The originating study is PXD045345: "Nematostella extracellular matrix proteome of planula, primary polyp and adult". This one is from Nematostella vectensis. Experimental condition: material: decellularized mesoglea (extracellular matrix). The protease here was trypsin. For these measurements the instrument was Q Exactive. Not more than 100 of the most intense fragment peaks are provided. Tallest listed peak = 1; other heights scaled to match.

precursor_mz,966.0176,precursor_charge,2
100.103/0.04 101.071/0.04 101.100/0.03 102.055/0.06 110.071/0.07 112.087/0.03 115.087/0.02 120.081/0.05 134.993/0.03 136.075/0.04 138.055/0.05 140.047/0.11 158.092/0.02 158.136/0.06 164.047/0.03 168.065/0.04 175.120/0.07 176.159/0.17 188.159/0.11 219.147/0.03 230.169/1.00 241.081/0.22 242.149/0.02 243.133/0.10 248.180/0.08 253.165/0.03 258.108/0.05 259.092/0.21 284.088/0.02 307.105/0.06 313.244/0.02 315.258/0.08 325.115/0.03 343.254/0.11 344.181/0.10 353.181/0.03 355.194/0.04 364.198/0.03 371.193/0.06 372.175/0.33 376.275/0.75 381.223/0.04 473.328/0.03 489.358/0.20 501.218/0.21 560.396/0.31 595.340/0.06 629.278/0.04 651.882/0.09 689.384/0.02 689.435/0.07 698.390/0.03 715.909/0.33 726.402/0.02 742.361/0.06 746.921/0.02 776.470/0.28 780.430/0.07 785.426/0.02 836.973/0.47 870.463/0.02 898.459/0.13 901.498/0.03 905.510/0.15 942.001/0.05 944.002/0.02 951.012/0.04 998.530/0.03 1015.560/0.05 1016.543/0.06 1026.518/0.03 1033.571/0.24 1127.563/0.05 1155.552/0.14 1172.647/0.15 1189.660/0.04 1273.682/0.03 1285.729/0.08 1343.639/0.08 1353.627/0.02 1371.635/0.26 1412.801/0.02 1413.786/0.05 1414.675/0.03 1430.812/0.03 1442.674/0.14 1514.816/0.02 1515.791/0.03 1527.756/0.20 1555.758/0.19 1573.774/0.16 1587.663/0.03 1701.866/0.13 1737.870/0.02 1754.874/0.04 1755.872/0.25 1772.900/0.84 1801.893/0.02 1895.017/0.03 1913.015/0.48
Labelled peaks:
* 376.28 = y1+ +K[+229.1629]
* 489.36 = y2+ +L
* 560.40 = y3+ +A
* 689.44 = y4+ +E
* 776.47 = y5+ +S
* 905.51 = y6+ +E
* 1033.57 = y7+ +Q
* 1189.66 = y8+ +R
* 595.34 = y8++
* 651.88 = y9++ +L
* 1430.81 = y10+ +Q
* 715.91 = y10++
* 780.43 = y11++ +E
* 836.97 = y12++ +L
* 901.50 = y13++ +E
* 259.09 = b2+ +[+42.0106]-SE
* 372.18 = b3+ +L
* 501.22 = b4+ +E
* 629.28 = b5+ +Q
* 742.36 = b6+ +L
* 898.46 = b7+ +R
* 1026.52 = b8+ +Q
* 1155.55 = b9+ +E
* 1371.64 = b11+ +SE
* 1442.67 = b12+ +A
* 1555.76 = b13+ +L
* 1015.56 = y7-H2O+
* 1016.54 = y7-NH3+
* 1172.65 = y8-NH3+
* 1285.73 = y9-NH3+
* 1412.80 = y10-H2O+
* 1413.79 = y10-NH3+
* 241.08 = b2-H2O+
* 1353.63 = b11-H2O+
* 102.06 = a1+
* 344.18 = a3+
* 870.46 = a7+
* 998.53 = a8+
* 1127.56 = a9+
* 1343.64 = a11+
* 1414.68 = a12+
* 1527.76 = a13+
* 242.15 = QL internal
* 243.13 = EL internal
* 258.11 = EQ internal
* 353.18 = LEQ-H2O internal
* 371.19 = LEQ internal
* 101.07 = immonium Q
* 112.09 = immonium R-NH3
* 230.17 = tag ion
Assignment: [+42.0106]-SELEQLRQESEALK[+229.1629] 99%
Modifications: acetylation on the N-terminus and a TMT 6/10/11-plex tag on K14
Formula: C79[13C]4H140N21[15N]O30
Precursor error: -0.2 ppm
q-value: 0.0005
Neutral mass: 1930.021 Da